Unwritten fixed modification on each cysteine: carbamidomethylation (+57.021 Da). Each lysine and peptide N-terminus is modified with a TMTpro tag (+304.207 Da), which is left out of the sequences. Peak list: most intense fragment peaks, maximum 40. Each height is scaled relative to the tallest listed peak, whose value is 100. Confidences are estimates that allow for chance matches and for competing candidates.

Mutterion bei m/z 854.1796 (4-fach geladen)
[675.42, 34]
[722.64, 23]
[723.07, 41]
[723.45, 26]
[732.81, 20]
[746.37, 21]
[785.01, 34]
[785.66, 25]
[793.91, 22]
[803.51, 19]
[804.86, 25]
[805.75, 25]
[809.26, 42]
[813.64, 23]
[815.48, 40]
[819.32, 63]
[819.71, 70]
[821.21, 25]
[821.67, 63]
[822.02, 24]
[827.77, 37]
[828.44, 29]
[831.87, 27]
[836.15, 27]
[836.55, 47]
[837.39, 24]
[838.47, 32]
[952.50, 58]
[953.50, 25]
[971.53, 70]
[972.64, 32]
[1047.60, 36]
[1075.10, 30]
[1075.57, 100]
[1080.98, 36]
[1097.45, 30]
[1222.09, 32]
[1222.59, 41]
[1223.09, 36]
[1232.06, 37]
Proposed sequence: AWLYNPEGTGKDEDEEPDTLAEAVR
Certainty: tentative
Observed mass: 3412.689 Da
Fragment ions: 675.42 = b3+; 746.37 = y18+++; 821.67 = y20+++; 838.47 = b4+; 952.50 = b5+; 953.50 = b5+ isotope; 971.53 = y9+; 972.64 = y9+ isotope; 1222.09 = b16++; 1232.06 = y20++

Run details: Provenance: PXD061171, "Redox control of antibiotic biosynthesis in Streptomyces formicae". Species: Streptomyces formicae. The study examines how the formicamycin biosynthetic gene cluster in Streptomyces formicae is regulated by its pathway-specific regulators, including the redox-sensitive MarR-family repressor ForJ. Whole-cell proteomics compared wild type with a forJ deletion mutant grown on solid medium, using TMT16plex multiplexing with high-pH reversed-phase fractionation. The enzyme used for digestion was trypsin. MS/MS on Orbitrap Eclipse, fragmentation by CID. Expect fragment mass errors of up to 0.5 m/z.